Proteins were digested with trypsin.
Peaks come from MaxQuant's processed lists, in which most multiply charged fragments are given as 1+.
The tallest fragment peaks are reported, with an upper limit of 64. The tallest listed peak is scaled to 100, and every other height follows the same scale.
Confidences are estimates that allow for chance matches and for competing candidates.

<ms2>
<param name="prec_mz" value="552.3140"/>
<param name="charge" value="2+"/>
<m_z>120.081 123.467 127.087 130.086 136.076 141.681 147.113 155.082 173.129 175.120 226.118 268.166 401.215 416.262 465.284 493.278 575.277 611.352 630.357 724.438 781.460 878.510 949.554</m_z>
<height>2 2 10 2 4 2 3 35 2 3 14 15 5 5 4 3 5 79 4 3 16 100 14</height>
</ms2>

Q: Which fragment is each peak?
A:
175.120 y1 +R
401.215 y3 +PE
611.352 y5 +PL
724.438 y6 +L
781.460 y7 +G
878.510 y8 +P
949.554 y9 +A
155.082 b2 +GP
226.118 b3 +A
493.278 b6 +PGL
127.087 a2
465.284 a6
268.166 internal-PGL

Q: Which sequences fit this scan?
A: GPAPGLPLPER
Chance of being right: 0.99

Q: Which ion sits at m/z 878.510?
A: m/z 878.510 is y8: the last 8 residues (PGLPLPER), charge 1+.

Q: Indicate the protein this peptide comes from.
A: MICAL-like protein 1 isoform X1 (LOC126912177, A0A9R0E4B6, Spodoptera frugiperda), residues 666 to 676; the same sequence is also encoded elsewhere (other genes: 2).

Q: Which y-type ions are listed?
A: y1, y3, y5, y6, y7, y8 and y9.